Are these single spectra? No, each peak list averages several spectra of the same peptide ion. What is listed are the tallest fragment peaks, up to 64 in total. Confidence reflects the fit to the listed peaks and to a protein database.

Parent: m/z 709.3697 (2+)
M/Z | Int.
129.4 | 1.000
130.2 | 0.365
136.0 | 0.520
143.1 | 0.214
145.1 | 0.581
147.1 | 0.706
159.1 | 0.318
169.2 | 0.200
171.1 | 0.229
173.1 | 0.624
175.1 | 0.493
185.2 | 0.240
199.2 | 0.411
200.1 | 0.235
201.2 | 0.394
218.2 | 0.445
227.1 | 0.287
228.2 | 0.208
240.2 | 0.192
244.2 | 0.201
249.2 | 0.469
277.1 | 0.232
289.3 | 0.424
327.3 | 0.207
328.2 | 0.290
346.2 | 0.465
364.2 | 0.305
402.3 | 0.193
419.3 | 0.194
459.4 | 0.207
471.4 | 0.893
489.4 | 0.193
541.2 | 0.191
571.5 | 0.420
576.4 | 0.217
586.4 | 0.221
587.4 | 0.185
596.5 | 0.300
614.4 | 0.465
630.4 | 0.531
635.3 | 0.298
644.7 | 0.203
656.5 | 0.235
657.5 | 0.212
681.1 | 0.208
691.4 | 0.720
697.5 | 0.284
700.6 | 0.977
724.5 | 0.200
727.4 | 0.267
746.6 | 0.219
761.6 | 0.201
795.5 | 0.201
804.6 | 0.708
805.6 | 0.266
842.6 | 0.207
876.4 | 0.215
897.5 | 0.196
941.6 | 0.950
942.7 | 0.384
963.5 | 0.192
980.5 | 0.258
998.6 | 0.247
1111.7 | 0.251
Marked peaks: y1 (147.1) | y2 (218.2) | a2 (249.2) | b2 (277.1) | y3 (289.3) | b3-H2O or y7(2+) (346.2) | b3 (364.2) | y4 (402.3) | b4-H2O (459.4) | y9(2+) (471.4) | y5 (489.4) | y11(2+) (571.5) | y6 (576.4) | a5 (586.4) | b5 (614.4) | y7 (691.4) | precursor-H2O(2+) (700.6) | b6 (727.4) | y8 (804.6) | y8+i (805.6) | b7 (842.6) | y9 (941.6) | y9+i (942.7) | b9-H2O (998.6)
Assignment: EFSIHLDSSIAAK 99%
Mods: none
Chemical formula: C63H100N16O21
Explained intensity: 47%
Backbone bonds with an ion: 11 of 12
Order not fixed by the main ion series: E1-F2

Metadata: The sample derives from Zea mays. How were the ions fragmented? By HCD. Expect fragment mass errors of up to 0.5 m/z.